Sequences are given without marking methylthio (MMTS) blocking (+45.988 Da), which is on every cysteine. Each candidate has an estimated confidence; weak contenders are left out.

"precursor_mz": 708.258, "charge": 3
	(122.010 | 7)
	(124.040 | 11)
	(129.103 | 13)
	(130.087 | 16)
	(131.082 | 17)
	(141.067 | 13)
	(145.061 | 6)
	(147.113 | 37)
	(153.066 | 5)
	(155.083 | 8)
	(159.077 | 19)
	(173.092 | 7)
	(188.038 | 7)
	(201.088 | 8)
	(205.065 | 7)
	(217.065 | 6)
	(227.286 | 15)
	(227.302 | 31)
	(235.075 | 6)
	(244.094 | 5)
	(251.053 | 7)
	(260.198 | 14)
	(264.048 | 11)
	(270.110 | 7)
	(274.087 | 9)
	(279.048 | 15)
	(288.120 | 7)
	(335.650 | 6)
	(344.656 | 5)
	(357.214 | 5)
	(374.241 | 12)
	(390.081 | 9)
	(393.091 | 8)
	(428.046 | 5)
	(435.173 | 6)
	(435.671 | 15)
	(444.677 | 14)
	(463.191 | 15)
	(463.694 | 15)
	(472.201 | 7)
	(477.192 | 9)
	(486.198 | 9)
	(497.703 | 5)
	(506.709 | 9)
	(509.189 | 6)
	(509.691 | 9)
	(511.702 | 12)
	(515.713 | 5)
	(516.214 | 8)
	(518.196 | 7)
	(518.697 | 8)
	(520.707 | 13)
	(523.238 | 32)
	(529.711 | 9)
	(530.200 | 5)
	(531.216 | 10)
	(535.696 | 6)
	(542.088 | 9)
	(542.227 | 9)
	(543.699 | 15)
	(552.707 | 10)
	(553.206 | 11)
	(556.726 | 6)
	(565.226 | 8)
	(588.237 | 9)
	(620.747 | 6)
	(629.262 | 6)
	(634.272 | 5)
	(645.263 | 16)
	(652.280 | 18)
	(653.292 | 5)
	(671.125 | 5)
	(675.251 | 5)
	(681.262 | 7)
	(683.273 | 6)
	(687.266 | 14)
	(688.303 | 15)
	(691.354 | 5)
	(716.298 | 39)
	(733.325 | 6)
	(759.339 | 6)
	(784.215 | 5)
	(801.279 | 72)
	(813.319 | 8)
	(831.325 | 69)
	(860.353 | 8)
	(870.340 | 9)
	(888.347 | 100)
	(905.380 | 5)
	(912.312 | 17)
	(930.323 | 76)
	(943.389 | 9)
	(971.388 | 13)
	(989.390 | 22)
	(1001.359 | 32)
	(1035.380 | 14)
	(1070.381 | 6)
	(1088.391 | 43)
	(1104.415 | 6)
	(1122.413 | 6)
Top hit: GSDRDGGADGM(ox)SAECECNIK (0.99)
Modified residues: oxidation on M11 | Matched intensity: 70% | Cleavages seen: 16 of 19 | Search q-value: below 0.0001 | Protein: Desmoglein-1 (DSG1, Q02413) | Location: 239-258 | Organism: Homo sapiens | Observed mass: 2121.752 Da | Stretches of unproven order: G1-S2, D3-D5
Assignments: 129.103 y_1-H2O, 130.087 y_1-NH3, 131.082 internal SA-CO, 141.067 internal SA-H2O, 145.061 b_2, 147.113 y_1, 159.077 internal SA, 173.092 internal AE-CO, 201.088 internal AE, 205.065 internal GM(ox), 217.065 internal M(ox)S-H2O, 235.075 internal M(ox)S, 244.094 internal GAD, 251.053 internal EC-CO, 260.198 y_2, 264.048 internal CN, 270.110 internal SAE-H2O, 279.048 internal EC, 288.120 internal SAE, 357.214 y_3-NH3, 374.241 y_3, 393.091 internal ECN, 428.046 internal CEC, 435.671 b_10-H2O++, 444.677 b_10++, 509.189 b_11-H2O++, 518.196 b_11++, 518.697 b_11++ M+1, 523.238 y_4, 531.216 b_5, 535.696 y_9-H2O++, 542.088 internal CECN, 552.707 b_12-H2O++, 553.206 b_12-H2O++ M+1, 588.237 b_6, 634.272 y_5-H2O, 645.263 b_7, 652.280 y_5, 688.303 a_8, 716.298 b_8, 801.279 y_6, 813.319 b_9-H2O, 831.325 b_9, 860.353 a_10, 870.340 b_10-H2O, 888.347 b_10, 912.312 y_7-H2O, 930.323 y_7, 971.388 b_11-CH4SO, 1001.359 y_8, 1035.380 b_11, 1070.381 y_9-H2O, 1088.391 y_9, 1122.413 b_12

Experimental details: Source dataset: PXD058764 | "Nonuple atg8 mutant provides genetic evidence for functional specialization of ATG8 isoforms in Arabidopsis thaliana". The sample was sourced from Arabidopsis thaliana. Seedlings in ½ MS or nitrogen-free ½ MS overnight, 50 µM biotin 1 h; streptavidin pull-down, on-bead trypsin digestion; nanoLC C18 120 min gradient, Orbitrap Exploris 480 DDA with FAIMS (CV −45/−60/−75 V). The sample: strain: Col-0; material: seedlings, 7-day-old; extract: streptavidin pull-down of biotinylated proteins, on-bead trypsin digest. Peptides were produced with trypsin as the protease. Fragmentation: HCD; instrument: Orbitrap Exploris 480.